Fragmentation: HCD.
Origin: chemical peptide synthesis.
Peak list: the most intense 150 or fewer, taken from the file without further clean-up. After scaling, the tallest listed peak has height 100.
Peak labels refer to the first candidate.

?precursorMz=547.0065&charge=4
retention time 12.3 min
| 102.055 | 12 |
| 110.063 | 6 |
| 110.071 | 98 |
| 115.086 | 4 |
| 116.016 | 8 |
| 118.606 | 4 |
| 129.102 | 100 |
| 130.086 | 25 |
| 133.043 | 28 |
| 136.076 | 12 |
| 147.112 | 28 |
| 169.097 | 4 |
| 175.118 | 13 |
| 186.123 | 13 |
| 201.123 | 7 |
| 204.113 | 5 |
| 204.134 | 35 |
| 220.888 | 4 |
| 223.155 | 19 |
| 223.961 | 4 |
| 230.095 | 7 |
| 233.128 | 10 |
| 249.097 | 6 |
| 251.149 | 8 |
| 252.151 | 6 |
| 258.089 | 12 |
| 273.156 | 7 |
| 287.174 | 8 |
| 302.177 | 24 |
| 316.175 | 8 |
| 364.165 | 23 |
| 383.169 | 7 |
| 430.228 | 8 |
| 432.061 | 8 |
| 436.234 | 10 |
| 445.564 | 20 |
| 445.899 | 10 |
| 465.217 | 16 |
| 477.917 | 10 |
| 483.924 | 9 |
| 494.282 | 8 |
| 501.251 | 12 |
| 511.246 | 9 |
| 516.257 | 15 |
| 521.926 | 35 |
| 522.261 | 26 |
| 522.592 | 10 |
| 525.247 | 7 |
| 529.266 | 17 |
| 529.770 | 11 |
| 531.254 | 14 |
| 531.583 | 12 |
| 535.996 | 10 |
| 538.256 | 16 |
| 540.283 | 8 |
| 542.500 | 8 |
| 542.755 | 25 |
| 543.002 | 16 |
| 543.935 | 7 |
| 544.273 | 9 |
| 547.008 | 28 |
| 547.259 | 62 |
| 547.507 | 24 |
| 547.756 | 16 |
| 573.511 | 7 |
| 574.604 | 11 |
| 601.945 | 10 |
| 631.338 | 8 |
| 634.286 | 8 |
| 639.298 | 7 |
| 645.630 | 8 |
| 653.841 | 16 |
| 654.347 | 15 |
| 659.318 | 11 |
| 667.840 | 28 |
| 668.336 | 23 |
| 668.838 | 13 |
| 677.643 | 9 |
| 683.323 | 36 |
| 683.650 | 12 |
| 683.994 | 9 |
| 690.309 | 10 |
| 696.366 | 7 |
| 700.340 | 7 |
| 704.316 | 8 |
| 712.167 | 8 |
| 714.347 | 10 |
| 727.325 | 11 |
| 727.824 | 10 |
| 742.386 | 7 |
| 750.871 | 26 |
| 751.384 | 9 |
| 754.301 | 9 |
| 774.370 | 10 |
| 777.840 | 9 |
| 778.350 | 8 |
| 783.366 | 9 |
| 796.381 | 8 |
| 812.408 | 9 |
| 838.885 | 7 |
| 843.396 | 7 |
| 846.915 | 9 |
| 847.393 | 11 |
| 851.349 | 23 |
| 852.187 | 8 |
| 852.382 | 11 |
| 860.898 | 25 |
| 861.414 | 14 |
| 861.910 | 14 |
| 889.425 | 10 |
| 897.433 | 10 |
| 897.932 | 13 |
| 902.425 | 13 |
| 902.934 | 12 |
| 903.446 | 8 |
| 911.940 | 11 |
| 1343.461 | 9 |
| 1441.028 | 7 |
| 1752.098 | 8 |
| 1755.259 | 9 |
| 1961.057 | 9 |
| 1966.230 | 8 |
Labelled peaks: 129.102 y_1-18, 110.071 immonium H, 547.259 parent^4 13C, 683.323 y_17^3, 204.134 y_2, 547.008 parent^4, 147.112 y_1, 667.840 b_11^2, 133.043 immonium C(cam), 542.755 parent-17^4, 130.086 y_1-17, 860.898 b_14^2, 547.507 parent^4 13C2, 668.336 b_11^2 13C, 364.165 y_3, 851.349 y_7, 445.564 b_11^3, 223.155 a_2, 529.266 b_9-17^2, 547.756 parent^4 13C3, 543.002 parent-17^4 13C, 465.217 y_4, 531.254 b_13^3, 668.838 b_11^2 13C2, 186.123 y_2-18, 902.425 b_15-18^2, 258.089 int PC[Carbamidomethyl], 102.055 immonium E, 136.076 immonium Y, 902.934 b_15-18^2 13C, 852.382 b_14-17^2, 727.325 y_12^2, 659.318 b_11-17^2, 529.770 b_9-17^2 13C, 477.917 b_12^3, 727.824 y_12^2 13C, 445.899 b_11^3 13C, 754.301 y_6, 777.840 y_13^2, 634.286 y_10^2, 251.149 b_2, 645.630 y_16^3, 316.175 b_5^2, 542.500 parent-18^4, 796.381 b_13^2, 631.338 b_5, 494.282 b_4, 230.095 int PC[Carbamidomethyl]-28, 383.169 int SHTG
Ranking:
1. HIRSHTGERPYPC[Carbamidomethyl]ETC[Carbamidomethyl]GK (0.99)
Modifications: carbamidomethylation on C13 and carbamidomethylation on C16
Molecular formula: C90H141N31O29S2
Matched intensity: 57%
Bond coverage: 13 of 17
Precursor neutral mass: 2183.997 Da
Order taken from the database: R3-S4, G7-E8, R9-Y11